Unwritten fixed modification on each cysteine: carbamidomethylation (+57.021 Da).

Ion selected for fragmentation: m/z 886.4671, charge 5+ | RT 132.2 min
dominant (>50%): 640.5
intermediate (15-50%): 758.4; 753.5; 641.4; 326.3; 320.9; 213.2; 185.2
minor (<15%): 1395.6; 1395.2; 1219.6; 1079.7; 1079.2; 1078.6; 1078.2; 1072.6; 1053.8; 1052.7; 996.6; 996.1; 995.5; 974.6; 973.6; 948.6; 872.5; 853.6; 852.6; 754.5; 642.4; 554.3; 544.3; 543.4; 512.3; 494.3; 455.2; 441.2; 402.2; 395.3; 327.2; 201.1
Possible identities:
  VLIVEPEGIKQEHTFSSLFCASDAEISEKMSLVLPPTVVK: good
Modified residues: only the fixed ones; Calculated mass: 4427.3008 Da; Precursor error: -0.4 ppm; Share of listed intensity explained: 66%; Bond coverage: 10 of 39; Species: Mus musculus; Precursor neutral mass: 4427.299 Da; Stretches of unproven order: V1-L2, V4-E5, P6-K10, Q11-F19, C20-M30, S31-L32, P36-K40
Matched peaks: 185.2 [a2] | 213.2 [b2] | 320.9 [y6 2+] | 326.3 [b3] | 543.4 [y5] | 554.3 [b5] | 640.5 [y6] | 641.4 [y6 iso1] | 753.5 [y7] | 754.5 [y7 iso1] | 852.6 [y8] | 853.6 [y8 iso1] | 948.6 [y9-NH3] | 1052.7 [y10] | 1078.2 [b19 2+] | 1078.6 [b10]

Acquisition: Sample source (organism): Mus musculus. Proteins were digested with trypsin. The fragment scans are low resolution (about ±0.5 m/z).